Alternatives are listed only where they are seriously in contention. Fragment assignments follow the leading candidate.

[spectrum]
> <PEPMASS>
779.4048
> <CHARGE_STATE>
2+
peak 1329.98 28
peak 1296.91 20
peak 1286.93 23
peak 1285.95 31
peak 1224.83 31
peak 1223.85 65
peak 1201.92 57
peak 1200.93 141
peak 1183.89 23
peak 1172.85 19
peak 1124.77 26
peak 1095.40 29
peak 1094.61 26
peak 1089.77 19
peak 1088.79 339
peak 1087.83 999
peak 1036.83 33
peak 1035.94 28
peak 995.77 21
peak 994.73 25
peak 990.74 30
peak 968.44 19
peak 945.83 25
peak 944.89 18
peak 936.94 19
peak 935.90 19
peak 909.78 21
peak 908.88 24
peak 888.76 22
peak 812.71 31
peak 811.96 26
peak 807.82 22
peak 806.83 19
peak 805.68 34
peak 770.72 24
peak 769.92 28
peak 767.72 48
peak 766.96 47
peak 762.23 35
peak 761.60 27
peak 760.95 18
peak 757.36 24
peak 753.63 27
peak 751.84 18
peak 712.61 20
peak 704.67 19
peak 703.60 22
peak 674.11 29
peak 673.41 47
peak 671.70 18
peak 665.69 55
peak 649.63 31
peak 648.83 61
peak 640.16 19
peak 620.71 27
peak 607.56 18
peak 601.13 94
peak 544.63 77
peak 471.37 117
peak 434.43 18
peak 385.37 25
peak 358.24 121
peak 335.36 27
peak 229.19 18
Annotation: 1087.83 (y10), 1088.79 (y10 13C), 1200.93 (y11), 358.24 (b3), 471.37 (b4), 601.13 (y11++), 544.63 (y10++), 1223.85 (b11), 1201.92 (y11 13C), 805.68 (y7), 1224.83 (b11 13C), 990.74 (y9), 1329.98 (y12), 753.63 (b7), 335.36 (y3), 1124.77 (b10), 994.73 (b9-NH3), 1183.89 (y11-NH3), 806.83 (y7 13C), 434.43 (y4)
Likeliest peptide: DLELPNAEEIVSTK
Match confidence: high
Molecular formula: C67H112N16O26; Precursor mass error: +1.1 ppm; Explained intensity: 66%; Bonds covered: 7 of 13; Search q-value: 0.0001; Neutral mass: 1556.795 Da; Stretches of unproven order: D1-L2, N6-A7, E8-I10, S12-K14

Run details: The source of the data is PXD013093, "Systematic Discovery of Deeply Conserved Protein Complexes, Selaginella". This one is from Selaginella moellendorffii. Recorded for this sample: run type: fraction series; material: green tissue; extract: native protein extract, size exclusion chromatography; fraction: SEC fraction 26. Proteins were subjected to digestion with trypsin. Note that the instrument was Orbitrap Fusion Lumos. Low-resolution MS/MS; allow 0.5 m/z on fragment masses.